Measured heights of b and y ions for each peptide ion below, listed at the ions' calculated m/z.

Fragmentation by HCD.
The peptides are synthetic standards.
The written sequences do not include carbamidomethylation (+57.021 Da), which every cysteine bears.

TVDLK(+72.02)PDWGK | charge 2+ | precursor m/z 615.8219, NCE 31
147.113/81 [y1] 201.123/469 [b2] 204.134/76 [y2] 316.150/332 [b3] 390.214/304 [y3]
401.708/58 [y6²⁺] 429.234/196 [b4] 458.250/14 [y7²⁺] 505.241/58 [y4] 515.764/4 [y8²⁺]
602.293/999 [y5] 629.350/16 [b5] 802.409/259 [y6] 841.430/1 [b7] 915.493/115 [y7]
1030.520/498 [y8] 1084.531/4 [b9] 1129.589/7 [y9]

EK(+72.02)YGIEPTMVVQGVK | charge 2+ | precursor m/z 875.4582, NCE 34
147.113/395 [y1] 246.181/26 [y2] 303.203/114 [y3] 330.166/554 [b2] 431.261/258 [y4]
479.773/33 [y9²⁺] 493.229/153 [b3] 530.330/340 [y5] 550.251/79 [b4] 629.398/134 [y6]
760.439/92 [y7] 792.377/44 [b6] 861.486/53 [y8] 958.539/999 [y9] 990.478/38 [b8]
1087.582/486 [y10] 1200.666/74 [y11] 1257.687/359 [y12] 1420.750/308 [y13] 1504.735/40 [b13]

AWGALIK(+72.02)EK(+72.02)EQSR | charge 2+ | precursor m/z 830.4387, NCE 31
175.119/247 [y1] 258.124/279 [b2] 262.151/188 [y2] 315.145/586 [b3] 386.182/370 [b4]
390.210/83 [y3] 499.266/258 [b5] 519.252/199 [y4] 524.767/55 [y7²⁺] 571.316/78 [b9²⁺]
581.309/28 [y8²⁺] 612.350/129 [b6] 673.370/34 [y10²⁺] 719.368/230 [y5] 848.411/647 [y6]
941.509/7 [b8] 1048.527/999 [y7] 1141.625/21 [b9] 1161.611/769 [y8] 1274.695/394 [y9]
1398.726/7 [b11] 1402.754/425 [y11]

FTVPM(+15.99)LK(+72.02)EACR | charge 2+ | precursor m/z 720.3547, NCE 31
175.119/999 [y1] 249.123/859 [b2] 348.192/212 [b3] 406.187/120 [y3] 453.244/29 [b7²⁺]
546.762/98 [y8²⁺] 646.820/7 [y10²⁺] 995.465/22 [y7] 1191.586/12 [y9] 1265.590/21 [b10]

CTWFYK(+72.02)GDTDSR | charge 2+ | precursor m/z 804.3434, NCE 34
175.119/183 [y1] 262.151/888 [y2] 377.178/55 [y3] 478.226/314 [y4] 565.734/42 [b8²⁺]
593.253/39 [y5] 650.274/689 [y6] 850.390/575 [y7] 1013.453/999 [y8] 1160.522/810 [y9]
1346.601/401 [y10] 1447.649/26 [y11]

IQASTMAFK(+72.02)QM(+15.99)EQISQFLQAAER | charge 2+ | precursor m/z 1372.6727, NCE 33
175.119/513 [y1] 242.150/506 [b2] 304.162/236 [y2] 313.187/179 [b3] 375.199/456 [y3]
446.236/656 [y4] 574.294/545 [y5] 687.378/429 [y6] 834.447/473 [y7] 962.505/244 [y8]
1049.537/999 [y9] 1050.529/802 [b9] 1162.621/412 [y10] 1290.680/225 [y11] 1419.723/296 [y12]
1695.808/194 [b14] 1894.933/123 [y15]

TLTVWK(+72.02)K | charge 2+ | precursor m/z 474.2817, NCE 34
147.113/176 [y1] 215.139/537 [b2] 316.187/85 [b3] 347.229/864 [y2] 533.308/999 [y3]
632.377/307 [y4] 733.424/978 [y5] 846.508/42 [y6]